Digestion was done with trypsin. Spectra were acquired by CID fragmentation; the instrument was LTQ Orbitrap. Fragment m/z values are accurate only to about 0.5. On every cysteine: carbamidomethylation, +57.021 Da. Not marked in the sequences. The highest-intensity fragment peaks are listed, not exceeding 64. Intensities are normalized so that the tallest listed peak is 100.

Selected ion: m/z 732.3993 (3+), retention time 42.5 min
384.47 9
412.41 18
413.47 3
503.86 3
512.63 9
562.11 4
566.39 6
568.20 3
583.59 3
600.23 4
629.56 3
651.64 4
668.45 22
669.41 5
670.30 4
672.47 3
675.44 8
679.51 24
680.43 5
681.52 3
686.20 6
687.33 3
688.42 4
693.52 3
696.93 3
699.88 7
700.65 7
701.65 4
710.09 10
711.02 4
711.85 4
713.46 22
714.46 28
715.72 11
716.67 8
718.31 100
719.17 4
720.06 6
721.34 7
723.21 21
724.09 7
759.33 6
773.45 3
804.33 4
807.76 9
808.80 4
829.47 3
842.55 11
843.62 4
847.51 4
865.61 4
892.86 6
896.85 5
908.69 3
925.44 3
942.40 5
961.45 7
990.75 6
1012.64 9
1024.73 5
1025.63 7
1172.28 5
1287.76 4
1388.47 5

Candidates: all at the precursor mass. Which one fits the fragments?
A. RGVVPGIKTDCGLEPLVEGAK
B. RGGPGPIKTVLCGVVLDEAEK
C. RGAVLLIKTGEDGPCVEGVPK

Answer: A (RGVVPGIKTDCGLEPLVEGAK). Series b and y, matched ions: 18 for A, 4 for B and 5 for C.

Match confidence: 99%
Explained peaks: 679.51 [b7]; 668.45 [b13-H2O++]; 713.46 [y7]; 412.41 [b4]; 842.55 [y8]; 512.63 [b10++]; 807.76 [b8]; 1012.64 [y10]; 566.39 [b6]; 680.43 [b7 isotope]; 808.80 [b8 isotope]; 1287.76 [y12]; 843.62 [y8 isotope]; 908.69 [b9]; 413.47 [b4 isotope]